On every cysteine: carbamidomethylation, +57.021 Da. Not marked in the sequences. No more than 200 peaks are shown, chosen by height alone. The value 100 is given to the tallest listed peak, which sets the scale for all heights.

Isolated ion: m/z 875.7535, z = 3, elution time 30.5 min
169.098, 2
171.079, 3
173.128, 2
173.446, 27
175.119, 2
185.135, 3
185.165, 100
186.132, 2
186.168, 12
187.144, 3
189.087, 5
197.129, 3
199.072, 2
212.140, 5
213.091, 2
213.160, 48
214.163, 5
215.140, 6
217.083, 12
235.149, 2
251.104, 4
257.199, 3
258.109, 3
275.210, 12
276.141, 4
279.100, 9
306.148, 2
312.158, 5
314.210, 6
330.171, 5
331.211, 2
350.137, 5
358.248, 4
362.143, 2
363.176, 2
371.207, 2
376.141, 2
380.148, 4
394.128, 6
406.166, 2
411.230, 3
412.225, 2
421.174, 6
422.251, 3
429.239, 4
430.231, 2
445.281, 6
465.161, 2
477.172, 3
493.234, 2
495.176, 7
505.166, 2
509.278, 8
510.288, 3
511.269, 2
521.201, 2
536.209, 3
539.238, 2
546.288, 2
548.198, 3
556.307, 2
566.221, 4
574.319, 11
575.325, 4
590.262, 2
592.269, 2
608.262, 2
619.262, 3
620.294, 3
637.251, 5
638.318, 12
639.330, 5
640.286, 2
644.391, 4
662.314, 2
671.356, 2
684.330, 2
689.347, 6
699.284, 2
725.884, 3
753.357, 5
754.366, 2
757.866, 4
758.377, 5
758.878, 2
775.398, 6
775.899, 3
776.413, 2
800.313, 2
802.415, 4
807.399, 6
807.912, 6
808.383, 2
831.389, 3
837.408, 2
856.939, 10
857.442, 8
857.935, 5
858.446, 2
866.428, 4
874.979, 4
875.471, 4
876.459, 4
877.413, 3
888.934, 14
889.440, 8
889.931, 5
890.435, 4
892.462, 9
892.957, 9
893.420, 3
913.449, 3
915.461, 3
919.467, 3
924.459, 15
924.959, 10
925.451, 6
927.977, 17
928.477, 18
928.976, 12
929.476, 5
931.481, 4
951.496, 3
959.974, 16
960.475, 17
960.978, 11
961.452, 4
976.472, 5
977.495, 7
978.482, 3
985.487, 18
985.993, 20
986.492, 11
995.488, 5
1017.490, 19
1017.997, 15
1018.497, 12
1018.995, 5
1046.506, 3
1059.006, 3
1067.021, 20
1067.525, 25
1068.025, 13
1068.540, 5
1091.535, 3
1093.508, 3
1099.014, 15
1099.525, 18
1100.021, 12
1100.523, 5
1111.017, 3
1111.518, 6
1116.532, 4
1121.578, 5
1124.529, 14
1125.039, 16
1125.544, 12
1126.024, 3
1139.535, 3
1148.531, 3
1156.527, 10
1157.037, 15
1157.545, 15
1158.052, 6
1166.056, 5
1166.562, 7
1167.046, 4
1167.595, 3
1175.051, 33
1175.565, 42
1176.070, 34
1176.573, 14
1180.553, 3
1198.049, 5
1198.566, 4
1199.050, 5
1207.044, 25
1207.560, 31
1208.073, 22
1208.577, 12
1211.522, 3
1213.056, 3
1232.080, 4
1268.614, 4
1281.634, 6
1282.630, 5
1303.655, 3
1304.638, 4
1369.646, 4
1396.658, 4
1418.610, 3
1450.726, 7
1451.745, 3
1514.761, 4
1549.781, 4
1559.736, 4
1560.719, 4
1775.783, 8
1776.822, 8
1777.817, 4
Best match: VLTDYDAAYVFTRDELDESM(ox)KK
Assignment confidence: confident, 99%
Mods: oxidation on M20
Elemental formula: C115H177N27O41S
Precursor mass error: +2.7 ppm
Backbone bonds with an ion: 18 of 21
Protein: UDP-N-acetylglucosamine--N-acetylmuramyl-(pentapeptide) pyrophosphoryl-undecaprenol N-acetylglucosamine transferase (murG, D5RBB2)
Measured neutral mass: 2624.239 Da
Stretches of unproven order: V1-L2, T12-R13
Peak annotations: 185.165 a2; 186.168 a2 13C; 187.144 int(LT-CO); 189.087 int(TD-CO); 197.129 int(LT-H2O); 199.072 int(TD-H2O); 213.160 b2; 214.163 b2 13C; 215.140 int(LT); 217.083 int(TD); 251.104 int(DY-CO); 257.199 y2-H2O; 258.109 int(DAA); 275.210 y2; 276.141 int(M(ox)K); 279.100 int(DY); 306.148 int(AAY); 314.210 b3; 350.137 int(YDA); 358.248 y3-CH4SO; 380.148 int(TDY); 394.128 int(DYD); 411.230 b4-H2O; 421.174 int(YDAA); 422.251 y3; 429.239 b4; 445.281 y4-CH4SO; 465.161 int(DYDA); 493.234 int(LTDY); 495.176 int(TDYD); 509.278 y4; 574.319 y5-CH4SO; 575.325 y5-CH4SO 13C; 638.318 y5; 684.330 y11^2+; 689.347 y6-CH4SO; 753.357 y6; 754.366 y6 13C; 757.866 y12^2+; 758.377 b13^2+; 758.878 b13^2+ 13C; 775.398 y13-CH4SO^2+; 775.899 y13-CH4SO^2+ 13C; 807.399 y13^2+; 831.389 b8-H2O; 866.428 y7; 888.934 y14^2+; 889.440 y14^2+ 13C; 915.461 y15-H2O^2+; 924.459 y15^2+; 924.959 y15^2+ 13C; 927.977 y16-CH4SO^2+; 928.477 y16-CH4SO^2+ 13C; 928.976 y16-CH4SO^2+ 13C2; 929.476 y16-CH4SO^2+ 13C3; 931.481 y8-CH4SO; 959.974 y16^2+; 960.475 y16^2+ 13C; 960.978 y16^2+ 13C2; 985.487 b17-H2O^2+; 985.993 b17-H2O^2+ 13C; 986.492 b17-H2O^2+ 13C2; 995.488 y8; 1017.490 y17^2+; 1017.997 y17^2+ 13C; 1018.497 y17^2+ 13C2; 1018.995 y17^2+ 13C3; 1046.506 y9-CH4SO; 1059.006 b18^2+; 1067.021 y18-CH4SO^2+; 1067.525 y18-CH4SO^2+ 13C; 1068.025 y18-CH4SO^2+ 13C2; 1093.508 b10-H2O; 1099.014 y18^2+; 1099.525 y18^2+ 13C; 1100.021 y18^2+ 13C2; 1100.523 y18^2+ 13C3; 1111.518 b10; 1124.529 y19-CH4SO^2+; 1125.039 y19-CH4SO^2+ 13C; 1125.544 y19-CH4SO^2+ 13C2; 1156.527 y19^2+; 1157.037 y19^2+ 13C; 1157.545 y19^2+ 13C2; 1158.052 y19^2+ 13C3; 1175.051 y20-CH4SO^2+; 1198.049 y20-H2O^2+; 1207.044 y20^2+; 1303.655 y11-CH4SO; 1450.726 y12-CH4SO; 1776.822 y14; 1777.817 y14 13C

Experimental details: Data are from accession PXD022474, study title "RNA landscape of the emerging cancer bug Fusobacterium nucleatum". In terms of species, the sample is from Fusobacterium nucleatum subsp. nucleatum ATCC 23726. The sample: strain: ATCC 23726. Protease for the digest: trypsin. Precursors were fragmented using HCD; instrument: Orbitrap Fusion.